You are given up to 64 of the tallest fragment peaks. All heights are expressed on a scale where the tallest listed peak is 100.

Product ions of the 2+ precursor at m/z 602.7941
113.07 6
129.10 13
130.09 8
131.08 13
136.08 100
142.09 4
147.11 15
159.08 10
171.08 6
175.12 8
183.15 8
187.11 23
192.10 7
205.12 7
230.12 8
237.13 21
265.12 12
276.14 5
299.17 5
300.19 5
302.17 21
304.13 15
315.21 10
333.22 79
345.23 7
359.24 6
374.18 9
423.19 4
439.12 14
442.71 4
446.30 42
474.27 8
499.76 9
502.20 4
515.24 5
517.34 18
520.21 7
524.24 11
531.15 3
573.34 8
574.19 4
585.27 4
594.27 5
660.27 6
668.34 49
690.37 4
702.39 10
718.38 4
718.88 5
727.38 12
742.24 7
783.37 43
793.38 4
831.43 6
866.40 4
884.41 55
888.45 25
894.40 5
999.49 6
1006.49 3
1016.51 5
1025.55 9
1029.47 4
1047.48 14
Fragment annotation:
  888.45 y8+
  702.39 y6+
  499.76 y9-H2O++
  175.12 y1+
  474.27 y4+
  573.34 y5+
  359.24 y3+
  999.49 y9-NH3+
  171.08 b2-H2O+
  831.43 y7+
  1016.51 y9+
Match: STQGEEVDLAR
Est. probability: 90%
Modifications: none
Formula: C48H81N15O21
Theoretical neutral mass: 1203.5731 Da
Precursor error: +0.4 ppm
Intensity explained: 11%
Bonds covered: 8 of 10
Organism: Sus scrofa
Residues whose order the peaks leave open: S1-T2, L9-A10

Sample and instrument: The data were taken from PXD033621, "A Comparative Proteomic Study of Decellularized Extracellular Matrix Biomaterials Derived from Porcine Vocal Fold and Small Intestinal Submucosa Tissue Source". The sample analysed here came from Sus scrofa. The sample: material: small intestinal submucosa; treatment: decellularized (commercial). The proteins were cleaved with trypsin. The instrument in this experiment was Orbitrap Fusion.